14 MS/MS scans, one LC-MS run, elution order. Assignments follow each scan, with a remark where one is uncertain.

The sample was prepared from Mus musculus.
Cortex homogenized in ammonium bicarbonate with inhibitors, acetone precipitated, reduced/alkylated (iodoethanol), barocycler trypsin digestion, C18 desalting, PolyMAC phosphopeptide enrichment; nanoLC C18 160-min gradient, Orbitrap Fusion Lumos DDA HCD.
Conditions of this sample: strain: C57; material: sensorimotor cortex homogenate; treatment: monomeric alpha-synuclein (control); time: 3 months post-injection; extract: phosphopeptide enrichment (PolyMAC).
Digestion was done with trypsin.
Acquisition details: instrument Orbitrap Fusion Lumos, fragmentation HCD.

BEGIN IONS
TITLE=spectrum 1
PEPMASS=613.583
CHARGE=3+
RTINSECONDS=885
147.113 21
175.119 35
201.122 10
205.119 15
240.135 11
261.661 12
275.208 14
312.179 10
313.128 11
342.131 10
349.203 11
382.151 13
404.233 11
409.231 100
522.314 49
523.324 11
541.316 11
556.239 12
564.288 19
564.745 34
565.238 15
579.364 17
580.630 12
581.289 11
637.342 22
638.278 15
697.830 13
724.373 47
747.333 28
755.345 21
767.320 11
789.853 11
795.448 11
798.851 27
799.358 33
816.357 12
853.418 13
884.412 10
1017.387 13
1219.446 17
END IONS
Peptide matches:
* GSSDGRGS(ph)DSESDLPHR | about even, 55%
* GSSDGRGSDS(ph)ESDLPHR | about even, 45%
The doubt is over which residue is modified.
Assigned peaks (first sequence): y1 = 175.119, y2 = 312.179, y3 = 409.231, y3(2+) = 205.119, y4 = 522.314, y4(2+) = 261.661, y5 = 637.342, y6 = 724.373, y7 = 853.418, y13-H3PO4(2+) = 697.830, y14-H3PO4(2+) = 755.345, y15-H3PO4(2+) = 798.851, b11-H3PO4 = 1017.387, b13-H3PO4 = 1219.446, y15-H3PO4(2+) 13C = 799.358

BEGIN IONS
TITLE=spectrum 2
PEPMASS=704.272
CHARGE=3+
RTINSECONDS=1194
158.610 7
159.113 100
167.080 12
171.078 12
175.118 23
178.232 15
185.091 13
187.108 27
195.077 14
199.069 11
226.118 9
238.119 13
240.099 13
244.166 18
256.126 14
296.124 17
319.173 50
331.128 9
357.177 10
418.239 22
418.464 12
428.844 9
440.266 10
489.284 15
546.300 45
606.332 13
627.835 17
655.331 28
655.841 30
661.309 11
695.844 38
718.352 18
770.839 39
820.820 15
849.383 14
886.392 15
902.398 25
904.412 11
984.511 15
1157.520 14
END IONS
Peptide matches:
* SVS(ph)TPSEAGSQDS(ph)GDGAVGSR | less likely, 30%
* SVST(ph)PSEAGSQDS(ph)GDGAVGSR | less likely, 25%
* SVSTPSEAGS(ph)QDS(ph)GDGAVGSR | less likely, 15%
* SVSTPS(ph)EAGSQDS(ph)GDGAVGSR | less likely, 15%
The doubt is over which residue is modified.
Assigned peaks (first sequence): y1 = 175.118, y3 = 319.173, y4 = 418.239, y5 = 489.284, y6 = 546.300, y8 = 718.352, b2 = 187.108, y10-H3PO4 = 902.398, b3-H3PO4 = 256.126, b4-H3PO4 = 357.177, a2 = 159.113, internal PS-H2O = 167.080, internal PS = 185.091

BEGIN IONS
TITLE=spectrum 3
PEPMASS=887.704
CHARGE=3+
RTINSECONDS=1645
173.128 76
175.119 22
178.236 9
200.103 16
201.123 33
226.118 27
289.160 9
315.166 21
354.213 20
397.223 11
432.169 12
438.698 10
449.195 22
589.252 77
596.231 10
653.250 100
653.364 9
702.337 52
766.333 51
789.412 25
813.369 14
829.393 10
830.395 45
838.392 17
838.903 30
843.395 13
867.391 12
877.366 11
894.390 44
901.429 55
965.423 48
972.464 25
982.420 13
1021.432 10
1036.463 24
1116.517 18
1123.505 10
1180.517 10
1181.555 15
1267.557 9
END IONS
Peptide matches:
* SLNPQKS(ph)GEEEDSGSAAQLGM(ox)C(cam)NR | almost certain, 98%
Calculated monoisotopic mass: 2660.0844 Da
Assigned peaks: y1 = 175.119, y2 = 289.160, y3 = 449.195, y4 = 596.231, y5 = 653.250, y6 = 766.333, y7 = 894.390, y8 = 965.423, y9 = 1036.463, y10 = 1123.505, y11 = 1180.517, y12 = 1267.557, b2 = 201.123, b3 = 315.166, b9 = 1021.432, y3-NH3 = 432.169, y5-CH4SO = 589.252, y6-CH4SO = 702.337, y7-CH4SO = 830.395, y7-NH3 = 877.366, y8-CH4SO = 901.429, y9-CH4SO = 972.464, y11-CH4SO = 1116.517, b11-H3PO4 = 1181.555, a2 = 173.128, internal AQ = 200.103, internal PQ = 226.118, internal PQK = 354.213

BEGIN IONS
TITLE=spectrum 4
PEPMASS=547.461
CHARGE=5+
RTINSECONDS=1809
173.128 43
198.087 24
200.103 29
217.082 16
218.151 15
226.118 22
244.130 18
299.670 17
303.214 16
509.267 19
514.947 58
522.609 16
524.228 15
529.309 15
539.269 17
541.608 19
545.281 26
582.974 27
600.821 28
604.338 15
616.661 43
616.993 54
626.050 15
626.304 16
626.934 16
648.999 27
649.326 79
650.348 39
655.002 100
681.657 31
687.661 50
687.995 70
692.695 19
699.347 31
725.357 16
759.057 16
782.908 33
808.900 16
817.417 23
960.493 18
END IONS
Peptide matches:
* GSAQESLDTIS(ph)PKNQHDEKELQAK | highly likely, 85%
Calculated monoisotopic mass: 2732.2654 Da
Assigned peaks: y2 = 218.151, y8 = 960.493, y13(2+) = 782.908, y16(3+) = 649.326, y17(3+) = 687.661, y18(3+) = 725.357, y14-H3PO4(2+) = 817.417, b3-H2O = 198.087, y17(3+) 13C = 687.995

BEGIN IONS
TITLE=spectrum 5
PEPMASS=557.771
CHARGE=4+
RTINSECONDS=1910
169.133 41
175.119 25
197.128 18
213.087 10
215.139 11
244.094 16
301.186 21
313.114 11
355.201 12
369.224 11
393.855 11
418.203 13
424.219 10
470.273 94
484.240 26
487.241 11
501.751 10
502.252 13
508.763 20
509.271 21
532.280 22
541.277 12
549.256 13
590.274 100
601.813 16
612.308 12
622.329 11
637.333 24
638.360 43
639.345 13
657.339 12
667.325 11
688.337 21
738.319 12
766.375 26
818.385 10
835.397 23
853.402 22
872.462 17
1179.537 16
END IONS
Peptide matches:
* VPSAPGQESPVPDTKST(ph)PPTR | more likely than not, 65%
* VPSAPGQESPVPDTKS(ph)TPPTR | less likely, 30%
The doubt is over which residue is modified.
Assigned peaks (first sequence): y1 = 175.119, y4 = 470.273, y6 = 738.319, y8(2+) = 484.240, y10 = 1179.537, y10(2+) = 590.274, y10(3+) = 393.855, y12(2+) = 688.337, b2 = 197.128, b4 = 355.201, b6 = 509.271, b7 = 637.333, b8 = 766.375, b9 = 853.402, y10-H3PO4(2+) = 541.277, y12-H3PO4(2+) = 639.345, b9-H2O = 835.397, a2 = 169.133, internal PD = 213.087

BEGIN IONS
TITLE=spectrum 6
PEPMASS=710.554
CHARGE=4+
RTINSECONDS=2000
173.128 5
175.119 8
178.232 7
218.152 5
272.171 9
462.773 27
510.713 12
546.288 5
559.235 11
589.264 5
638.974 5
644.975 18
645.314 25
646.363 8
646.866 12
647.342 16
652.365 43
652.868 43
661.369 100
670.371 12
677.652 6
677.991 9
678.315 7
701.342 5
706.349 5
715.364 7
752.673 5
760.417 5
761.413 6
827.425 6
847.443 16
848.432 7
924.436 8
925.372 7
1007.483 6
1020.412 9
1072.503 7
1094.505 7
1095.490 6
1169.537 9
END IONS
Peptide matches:
* GMHM(ox)HQVGGS(ph)PPASSTSSC(cam)SLTNDVAK | about even, 50%
* GM(ox)HMHQVGGS(ph)PPASSTSSC(cam)SLTNDVAK | about even, 40%
The doubt is over which residue is modified.
Assigned peaks (first sequence): y2 = 218.152, y5 = 546.288, y6 = 647.342, y7 = 760.417, y8 = 847.443, y9 = 1007.483, y10 = 1094.505, y19-H3PO4(2+) = 924.436, b10-H3PO4 = 1020.412, b10-H3PO4(2+) = 510.713, b11-H3PO4(2+) = 559.235

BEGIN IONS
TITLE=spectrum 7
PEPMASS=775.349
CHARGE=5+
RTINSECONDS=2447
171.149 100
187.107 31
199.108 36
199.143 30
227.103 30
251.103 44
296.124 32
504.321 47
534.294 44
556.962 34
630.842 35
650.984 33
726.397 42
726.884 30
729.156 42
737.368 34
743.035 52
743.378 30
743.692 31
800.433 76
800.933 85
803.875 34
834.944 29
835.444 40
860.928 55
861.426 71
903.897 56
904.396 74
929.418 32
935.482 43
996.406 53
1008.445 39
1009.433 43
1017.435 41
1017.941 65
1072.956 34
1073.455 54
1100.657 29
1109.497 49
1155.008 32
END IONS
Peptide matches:
* TPDGGHSSQEIKSETSS(ph)NPSS(ph)PEIC(cam)PNKEKPFIK | less likely, 20%
* TPDGGHSSQEIKSETSSNPS(ph)S(ph)PEIC(cam)PNKEKPFIK | less likely, 20%
* TPDGGHSSQEIKSETS(ph)SNPSS(ph)PEIC(cam)PNKEKPFIK | less likely, 15%
* TPDGGHSSQEIKS(ph)ETSSNPSS(ph)PEIC(cam)PNKEKPFIK | less likely, 15%
The doubt is over which residue is modified.
Assigned peaks (first sequence): y4 = 504.321, y9 = 1100.657, y10(2+) = 630.842, y13(2+) = 800.433, y16(3+) = 650.984, b2 = 199.108, b10 = 996.406, b11 = 1109.497, y14-H3PO4(2+) = 834.944, b3-H2O = 296.124, y13(2+) 13C = 800.933, y14-H3PO4(2+) 13C = 835.444

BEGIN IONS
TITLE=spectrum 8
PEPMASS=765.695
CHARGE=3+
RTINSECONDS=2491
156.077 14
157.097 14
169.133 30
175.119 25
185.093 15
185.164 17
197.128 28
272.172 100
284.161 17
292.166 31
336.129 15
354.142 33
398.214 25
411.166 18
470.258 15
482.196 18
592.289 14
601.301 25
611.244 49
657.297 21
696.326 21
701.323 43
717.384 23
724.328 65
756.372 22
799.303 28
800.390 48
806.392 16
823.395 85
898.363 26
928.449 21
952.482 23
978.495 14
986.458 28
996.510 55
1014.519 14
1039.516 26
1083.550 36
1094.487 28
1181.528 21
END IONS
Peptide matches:
* TDHGAEIVYKSPVVSGDTS(ph)PR | highly likely, 90%
* TDHGAEIVYKSPVVSGDT(ph)SPR | less likely, 5%
The doubt is over which residue is modified.
Calculated monoisotopic mass: 2294.0580 Da
Assigned peaks (first sequence): y1 = 175.119, y2 = 272.172, y7 = 799.303, y8 = 898.363, y10 = 1094.487, y11 = 1181.528, b3 = 354.142, b4 = 411.166, b5 = 482.196, b6 = 611.244, b7 = 724.328, b8 = 823.395, b9 = 986.458, b11(2+) = 601.301, y7-H3PO4 = 701.323, y8-H3PO4 = 800.390, y10-H3PO4 = 996.510, y11-H3PO4 = 1083.550, b3-H2O = 336.129, b11-H2O(2+) = 592.289, internal SP-CO = 157.097, internal PV-CO = 169.133, internal SP = 185.093, internal PV = 197.128, internal SPV = 284.161, internal YK = 292.166

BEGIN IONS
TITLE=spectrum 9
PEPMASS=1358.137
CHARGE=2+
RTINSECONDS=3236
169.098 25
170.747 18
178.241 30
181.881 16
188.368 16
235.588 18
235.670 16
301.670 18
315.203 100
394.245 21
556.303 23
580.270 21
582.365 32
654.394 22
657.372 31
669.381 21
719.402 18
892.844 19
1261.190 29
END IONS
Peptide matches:
* KPPAPPS(ph)PVQSQS(ph)PSTNWSPAVPAK | less likely, 20%
* KPPAPPS(ph)PVQSQSPS(ph)TNWSPAVPAK | less likely, 10%
* KPPAPPS(ph)PVQSQSPSTNWS(ph)PAVPAK | less likely, 5%
* KPPAPPS(ph)PVQS(ph)QSPSTNWSPAVPAK | less likely, 5%
The doubt is over which residue is modified.
Assigned peaks (first sequence): y3 = 315.203, y6 = 582.365, y7 = 669.381, b4 = 394.245, b7-H3PO4 = 657.372, internal PA = 169.098

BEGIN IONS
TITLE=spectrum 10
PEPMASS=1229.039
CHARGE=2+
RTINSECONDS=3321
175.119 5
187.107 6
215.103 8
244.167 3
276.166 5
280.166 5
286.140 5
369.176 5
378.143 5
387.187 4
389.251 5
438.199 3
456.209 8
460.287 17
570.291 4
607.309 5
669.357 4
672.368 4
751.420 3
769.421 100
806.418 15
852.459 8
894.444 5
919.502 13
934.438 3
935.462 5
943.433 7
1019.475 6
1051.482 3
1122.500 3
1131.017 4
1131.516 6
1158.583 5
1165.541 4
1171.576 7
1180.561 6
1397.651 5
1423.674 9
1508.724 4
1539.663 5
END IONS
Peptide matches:
* DVATSPIS(ph)PTENNTT(ph)PPDALTR | more likely than not, 70%
* DVATS(ph)PISPTENNTT(ph)PPDALTR | less likely, 20%
The doubt is over which residue is modified.
Assigned peaks (first sequence): y1 = 175.119, y2 = 276.166, y3 = 389.251, y4 = 460.287, y6 = 672.368, y7 = 769.421, y9 = 1051.482, b2 = 215.103, b3 = 286.140, b4 = 387.187, y8-H3PO4 = 852.459, y14-H3PO4 = 1508.724, y17-H3PO4(2+) = 943.433, b4-H2O = 369.176, b5-H2O = 456.209, a2 = 187.107, internal PIS(ph) = 378.143

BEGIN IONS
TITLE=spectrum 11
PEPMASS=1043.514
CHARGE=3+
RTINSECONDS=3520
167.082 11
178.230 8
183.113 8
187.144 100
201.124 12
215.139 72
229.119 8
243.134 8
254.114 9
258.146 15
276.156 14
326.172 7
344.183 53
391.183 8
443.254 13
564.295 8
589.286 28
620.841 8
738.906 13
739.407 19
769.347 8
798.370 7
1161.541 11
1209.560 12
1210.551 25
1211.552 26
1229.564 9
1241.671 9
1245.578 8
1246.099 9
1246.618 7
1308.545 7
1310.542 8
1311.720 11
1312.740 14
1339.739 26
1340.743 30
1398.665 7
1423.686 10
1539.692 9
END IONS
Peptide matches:
* VSIQSRPGSSQLVHIPEETQENISTS(ph)PK | less likely, 35%
* VSIQSRPGSSQLVHIPEETQENIS(ph)TSPK | less likely, 10%
* VSIQSRPGSSQLVHIPEETQENIST(ph)SPK | less likely, 10%
The doubt is over which residue is modified.
Assigned peaks (first sequence): y22(2+) = 1229.564, b11(2+) = 564.295, b12(2+) = 620.841, b13 = 1339.739, b14(2+) = 738.906, b14(2+) 13C = 739.407, b13 13C = 1340.743

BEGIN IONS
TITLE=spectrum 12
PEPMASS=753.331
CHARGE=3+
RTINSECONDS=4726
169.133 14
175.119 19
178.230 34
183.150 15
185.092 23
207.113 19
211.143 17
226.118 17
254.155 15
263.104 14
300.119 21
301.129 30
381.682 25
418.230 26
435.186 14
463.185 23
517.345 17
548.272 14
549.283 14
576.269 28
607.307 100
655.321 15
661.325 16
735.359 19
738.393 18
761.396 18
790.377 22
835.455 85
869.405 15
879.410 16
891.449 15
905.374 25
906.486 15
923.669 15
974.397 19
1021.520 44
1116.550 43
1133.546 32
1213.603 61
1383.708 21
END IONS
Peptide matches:
* HYTVGS(ph)YDSFDAPSDYIIK | about even, 40%
* HYT(ph)VGSYDSFDAPSDYIIK | less likely, 35%
* HYTVGSY(ph)DSFDAPSDYIIK | less likely, 10%
The doubt is over which residue is modified.
Assigned peaks (first sequence): y6 = 738.393, y7 = 835.455, y7(2+) = 418.230, y8 = 906.486, y9 = 1021.520, b2 = 301.129, b8-H3PO4 = 905.374, internal PSD = 300.119, internal PSDYI = 576.269

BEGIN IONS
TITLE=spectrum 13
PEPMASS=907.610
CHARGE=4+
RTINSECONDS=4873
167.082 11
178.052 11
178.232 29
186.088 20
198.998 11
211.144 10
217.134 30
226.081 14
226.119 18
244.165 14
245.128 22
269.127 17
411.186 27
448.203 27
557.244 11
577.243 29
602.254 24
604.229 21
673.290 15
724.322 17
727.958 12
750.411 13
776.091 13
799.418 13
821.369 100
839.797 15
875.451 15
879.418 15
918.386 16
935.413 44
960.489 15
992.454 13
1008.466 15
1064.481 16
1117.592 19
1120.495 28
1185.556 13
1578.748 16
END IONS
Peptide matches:
* GQTYATEWS(ph)DDESGNPFGGNEANGGANPFEDDAK | less likely, 15%
* GQTYATEWSDDES(ph)GNPFGGNEANGGANPFEDDAK | less likely, 15%
* GQT(ph)YATEWSDDESGNPFGGNEANGGANPFEDDAK | less likely, 15%
* GQTYAT(ph)EWSDDESGNPFGGNEANGGANPFEDDAK | less likely, 10%
The doubt is over which residue is modified.
Assigned peaks (first sequence): y4 = 448.203, y5 = 577.243, y6 = 724.322, y7 = 821.369, y7(2+) = 411.186, y8 = 935.413, y11 = 1120.495, b2 = 186.088, y8-NH3 = 918.386, b3-H2O = 269.127, internal PF-CO = 217.134, internal PF = 245.128, internal PFGGNE = 602.254, internal PFEDD = 604.229

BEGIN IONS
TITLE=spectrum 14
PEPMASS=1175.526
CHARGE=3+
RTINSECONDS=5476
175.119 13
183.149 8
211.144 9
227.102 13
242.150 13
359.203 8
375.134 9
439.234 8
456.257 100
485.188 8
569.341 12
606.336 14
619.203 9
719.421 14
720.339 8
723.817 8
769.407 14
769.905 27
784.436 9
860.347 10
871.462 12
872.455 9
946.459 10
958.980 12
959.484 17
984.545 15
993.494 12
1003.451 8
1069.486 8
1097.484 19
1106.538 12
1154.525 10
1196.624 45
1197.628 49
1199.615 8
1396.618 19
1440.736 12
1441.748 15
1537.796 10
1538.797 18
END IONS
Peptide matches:
* LQC(cam)DVEDIIT(ph)PEPETS(ph)PPFPDLSSQLPPSR | more likely than not, 70%
* LQC(cam)DVEDIIT(ph)PEPET(ph)SPPFPDLSSQLPPSR | less likely, 10%
* LQC(cam)DVEDIITPEPET(ph)S(ph)PPFPDLSSQLPPSR | less likely, 10%
The doubt is over which residue is modified.
Assigned peaks (first sequence): y1 = 175.119, y3 = 359.203, y4 = 456.257, y5 = 569.341, y7 = 784.436, y8 = 871.462, y9 = 984.545, y11 = 1196.624, y13 = 1440.736, y14 = 1537.796, y14(2+) = 769.407, b2 = 242.150, b7 = 860.347, y4-NH3 = 439.234, b9-NH3 = 1069.486, internal LP-CO = 183.149, internal LP = 211.144, internal PE = 227.102, internal C(cam)DV = 375.134, y11 13C = 1197.628, y13 13C = 1441.748, y14 13C = 1538.797